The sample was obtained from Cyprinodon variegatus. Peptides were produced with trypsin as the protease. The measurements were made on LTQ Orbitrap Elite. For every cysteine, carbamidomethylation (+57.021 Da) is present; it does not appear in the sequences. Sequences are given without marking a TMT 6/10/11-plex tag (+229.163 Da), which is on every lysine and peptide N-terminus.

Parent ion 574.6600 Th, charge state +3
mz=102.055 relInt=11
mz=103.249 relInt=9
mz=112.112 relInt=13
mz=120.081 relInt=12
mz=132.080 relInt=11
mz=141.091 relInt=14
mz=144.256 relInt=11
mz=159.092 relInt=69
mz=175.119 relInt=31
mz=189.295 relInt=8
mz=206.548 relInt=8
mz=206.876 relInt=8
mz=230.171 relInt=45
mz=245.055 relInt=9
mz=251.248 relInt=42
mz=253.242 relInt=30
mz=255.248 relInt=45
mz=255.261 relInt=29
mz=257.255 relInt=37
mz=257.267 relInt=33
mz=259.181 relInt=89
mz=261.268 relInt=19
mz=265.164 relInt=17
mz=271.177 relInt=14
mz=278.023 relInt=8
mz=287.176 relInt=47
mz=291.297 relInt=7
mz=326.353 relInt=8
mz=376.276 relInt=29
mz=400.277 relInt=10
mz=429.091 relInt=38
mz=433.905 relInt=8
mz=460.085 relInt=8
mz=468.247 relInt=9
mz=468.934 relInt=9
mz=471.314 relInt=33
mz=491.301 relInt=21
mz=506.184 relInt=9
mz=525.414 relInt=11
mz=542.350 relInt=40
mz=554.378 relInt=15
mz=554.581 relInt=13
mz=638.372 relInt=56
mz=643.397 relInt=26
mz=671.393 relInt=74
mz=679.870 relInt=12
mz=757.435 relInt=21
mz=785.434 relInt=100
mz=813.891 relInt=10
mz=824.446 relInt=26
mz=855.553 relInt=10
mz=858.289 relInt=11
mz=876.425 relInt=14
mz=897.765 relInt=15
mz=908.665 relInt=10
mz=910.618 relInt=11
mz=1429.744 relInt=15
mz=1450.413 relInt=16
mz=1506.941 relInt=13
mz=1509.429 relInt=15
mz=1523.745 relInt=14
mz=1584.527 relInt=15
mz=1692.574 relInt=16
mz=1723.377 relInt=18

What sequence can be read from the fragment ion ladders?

Neutral mass 1720.958 Da (precursor m/z 574.6600, 3+).

y ladder, starting at 19.018 for water plus a proton, read from the C-terminus:
y1 376.276: +357.258 = K(+229.16)
y2 491.301: +115.025 = D
y3 638.372: +147.071 = F
y4 824.446: +186.074 = W
Final y -> MH+: 897.52 = residues left unassigned

b ladder, starting at 1.007 for a proton, read from the N-terminus:
b2 400.277: +399.270 = tentatively A + V, or G + L/I, after taking off the terminal +229.16, order unknown
b3 471.314: +71.037 = A
b4 542.350: +71.036 = A
b5 671.393: +129.043 = E
b6 785.434: +114.041 = N

From b 785.434, y 824.446 and the neutral mass: 113.09 = L/I

Partial sequence: {399.270}AAENLWFDK. L is written for L/I.

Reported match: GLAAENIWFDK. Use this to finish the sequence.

- (+229.16)-GL: calculated 399.268, observed 399.270
Peptide mass: 1720.955 Da (calculated).

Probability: 99%
Fragment assignments:
ion	m/z
E immonium	102.055
F immonium	120.081
W immonium	159.092
whole tag	230.171
y1	376.276
b2	400.277
b3	471.314
y2	491.301
b4	542.350
y3	638.372
a5	643.397
b5	671.393
a6	757.435
b6	785.434
y4	824.446